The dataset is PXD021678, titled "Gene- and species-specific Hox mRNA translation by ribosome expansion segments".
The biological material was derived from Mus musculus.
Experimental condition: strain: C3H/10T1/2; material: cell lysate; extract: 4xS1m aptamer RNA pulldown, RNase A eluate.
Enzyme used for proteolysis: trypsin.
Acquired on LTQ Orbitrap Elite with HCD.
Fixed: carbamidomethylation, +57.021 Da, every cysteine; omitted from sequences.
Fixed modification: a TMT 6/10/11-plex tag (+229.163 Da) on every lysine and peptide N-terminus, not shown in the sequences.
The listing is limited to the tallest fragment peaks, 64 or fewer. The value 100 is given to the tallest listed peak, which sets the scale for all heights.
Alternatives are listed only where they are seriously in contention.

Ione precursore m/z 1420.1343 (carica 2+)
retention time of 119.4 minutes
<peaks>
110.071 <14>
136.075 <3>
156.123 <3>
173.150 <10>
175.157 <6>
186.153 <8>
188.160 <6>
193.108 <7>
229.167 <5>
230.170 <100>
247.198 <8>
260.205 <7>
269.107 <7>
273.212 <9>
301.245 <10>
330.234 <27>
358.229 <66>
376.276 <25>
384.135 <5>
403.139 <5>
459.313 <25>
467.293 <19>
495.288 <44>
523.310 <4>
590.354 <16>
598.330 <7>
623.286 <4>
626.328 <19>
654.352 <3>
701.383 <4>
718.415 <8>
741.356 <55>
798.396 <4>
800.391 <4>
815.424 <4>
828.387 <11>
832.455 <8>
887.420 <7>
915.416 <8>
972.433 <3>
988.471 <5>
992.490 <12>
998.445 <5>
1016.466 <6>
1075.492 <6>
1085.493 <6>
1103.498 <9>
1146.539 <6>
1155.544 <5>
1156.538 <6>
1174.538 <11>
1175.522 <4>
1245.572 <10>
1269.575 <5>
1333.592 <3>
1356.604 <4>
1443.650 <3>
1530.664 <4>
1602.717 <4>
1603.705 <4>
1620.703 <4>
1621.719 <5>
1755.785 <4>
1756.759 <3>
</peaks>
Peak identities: 376.276 [y1], 523.310 [y2], 654.352 [y3], 1333.592 [y8], 358.229 [b1], 495.288 [b2], 626.328 [b3], 741.356 [b4], 828.387 [b5], 915.416 [b6], 1016.466 [b7], 1103.498 [b8], 1174.538 [b9], 1245.572 [b10], 623.286 [b10++], 1620.703 [b14], 459.313 [y2-CH4SO], 590.354 [y3-CH4SO], 718.415 [y4-CH4SO], 832.455 [y5-CH4SO], 992.490 [y6-CH4SO], 1155.544 [y7-CH4SO], 1443.650 [y10-CH4SO], 1085.493 [b8-H2O], 330.234 [a1], 467.293 [a2], 598.330 [a3], 800.391 [a5], 887.420 [a6], 988.471 [a7], 1146.539 [a9], 269.107 [int. HM], 384.135 [int. HMD], 403.139 [int. CNQ], 110.071 [immonium H], 136.075 [immonium Y], 230.170 [intact tag], 1156.538 [y7-CH4SO 13C], 1621.719 [b14 13C]
First choice: QHMDSSTSAASSSNYCNQMM(ox)K
ID confidence: 0.95
Mods: oxidation on M20
Calculated mass: 2838.2447 Da
Backbone bonds with an ion: 15 of 20
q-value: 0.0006
Protein match: Ribonuclease pancreatic (RNASE1, P61823)
Location: 37-57
Organism: Bos taurus
Stretches of unproven order: Y15-Q18